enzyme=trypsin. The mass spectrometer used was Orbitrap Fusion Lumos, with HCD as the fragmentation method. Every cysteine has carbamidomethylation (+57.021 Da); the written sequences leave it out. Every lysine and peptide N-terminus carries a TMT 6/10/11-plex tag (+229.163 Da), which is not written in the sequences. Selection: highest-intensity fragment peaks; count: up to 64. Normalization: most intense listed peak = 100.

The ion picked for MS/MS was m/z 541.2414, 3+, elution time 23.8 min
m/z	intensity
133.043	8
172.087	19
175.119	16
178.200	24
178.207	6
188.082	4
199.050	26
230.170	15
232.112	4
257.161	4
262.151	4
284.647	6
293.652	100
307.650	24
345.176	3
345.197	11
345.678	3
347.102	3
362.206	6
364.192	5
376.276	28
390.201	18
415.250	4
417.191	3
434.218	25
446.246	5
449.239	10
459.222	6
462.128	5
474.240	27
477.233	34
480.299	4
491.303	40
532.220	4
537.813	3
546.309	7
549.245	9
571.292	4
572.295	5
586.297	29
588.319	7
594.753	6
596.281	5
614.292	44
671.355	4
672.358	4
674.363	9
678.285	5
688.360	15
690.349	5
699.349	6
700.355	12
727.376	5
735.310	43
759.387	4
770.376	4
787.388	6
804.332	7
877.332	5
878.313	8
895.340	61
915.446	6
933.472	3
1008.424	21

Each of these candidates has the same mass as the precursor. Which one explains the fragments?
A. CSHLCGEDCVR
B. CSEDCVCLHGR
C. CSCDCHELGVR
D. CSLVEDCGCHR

(A)
b and y ions matched: 14 for A, 3 for B, 3 for C and 4 for D.

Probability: 99%
Interpreted peaks: y7 at 895.340; b3 at 614.292; y6 at 735.310; b2 at 477.233; a3 at 586.297; y3 at 434.218; b3++ at 307.650; y8 at 1008.424; b1 at 390.201; y1 at 175.119; whole tag at 230.170; a2 at 449.239; y4 at 549.245; y7-NH3 at 878.313; imm. C(cam) at 133.043; b2-H2O at 459.222; a1 at 362.206; b8++ at 594.753; b3-H2O at 596.281; y7-H2O at 877.332; y5 at 678.285; b4 at 727.376; int CGED at 462.128; b4++ at 364.192; y2-NH3 at 257.161; y4-NH3 at 532.220; y3-NH3 at 417.191; int CGE at 347.102